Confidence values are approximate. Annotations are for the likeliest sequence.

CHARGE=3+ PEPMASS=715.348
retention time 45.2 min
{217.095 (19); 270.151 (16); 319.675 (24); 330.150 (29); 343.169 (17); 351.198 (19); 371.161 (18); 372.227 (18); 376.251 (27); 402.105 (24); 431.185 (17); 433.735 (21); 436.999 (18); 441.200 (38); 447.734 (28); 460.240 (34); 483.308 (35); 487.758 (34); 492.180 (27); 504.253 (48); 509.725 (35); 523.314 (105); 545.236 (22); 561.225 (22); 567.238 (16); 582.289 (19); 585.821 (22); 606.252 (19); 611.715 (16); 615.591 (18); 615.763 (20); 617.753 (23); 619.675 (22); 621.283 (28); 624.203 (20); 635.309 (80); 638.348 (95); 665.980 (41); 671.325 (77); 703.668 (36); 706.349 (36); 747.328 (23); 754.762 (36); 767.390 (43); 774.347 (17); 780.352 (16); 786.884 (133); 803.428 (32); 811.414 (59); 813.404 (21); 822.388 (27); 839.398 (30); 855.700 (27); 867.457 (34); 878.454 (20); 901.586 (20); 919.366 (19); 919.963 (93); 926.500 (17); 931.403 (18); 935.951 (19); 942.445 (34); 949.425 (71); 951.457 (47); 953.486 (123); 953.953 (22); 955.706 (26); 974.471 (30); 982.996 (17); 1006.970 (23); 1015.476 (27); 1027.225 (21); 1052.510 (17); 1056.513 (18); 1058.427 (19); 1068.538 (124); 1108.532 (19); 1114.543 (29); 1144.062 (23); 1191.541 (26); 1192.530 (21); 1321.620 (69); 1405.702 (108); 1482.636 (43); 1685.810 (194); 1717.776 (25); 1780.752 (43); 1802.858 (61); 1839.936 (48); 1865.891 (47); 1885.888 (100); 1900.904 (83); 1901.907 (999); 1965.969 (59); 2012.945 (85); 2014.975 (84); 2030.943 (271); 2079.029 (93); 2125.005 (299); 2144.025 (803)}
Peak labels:
y3 +KTK 376.251
y4 +F 523.314
y5 +D 638.348
y5^2 319.675
y6 +E 767.390
y7^2 +V 433.735
y8 +S 953.486
y9 +D 1068.538
y13^2 786.884
y14 +L 1685.810
y16 +SE 1901.907
y16^2 951.457
y17 +Q[Deamidated] 2030.943
b10 1191.541
y16-H2O^2 942.445
y17-H2O 2012.945
y17-H2O^2 1006.970
b4-H2O 441.200
precursor 2144.025
Sequence: LQ[Deamidated]SELKTM[Oxidation]QDSVEDFKTK
Certainty: 80%
Runners-up: LQSELKTM[Oxidation]QDSVEDFKTK picked at isotope +1, probability 10%
The 1 Da shift has two readings: isotope or deamidation.
Organism: Homo sapiens; Neutral mass: 2143.022 Da

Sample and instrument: Organism of origin: Homo sapiens. The sample: material: esophageal biopsy. The proteins had been digested by trypsin. Acquisition instrument: timsTOF Pro 2.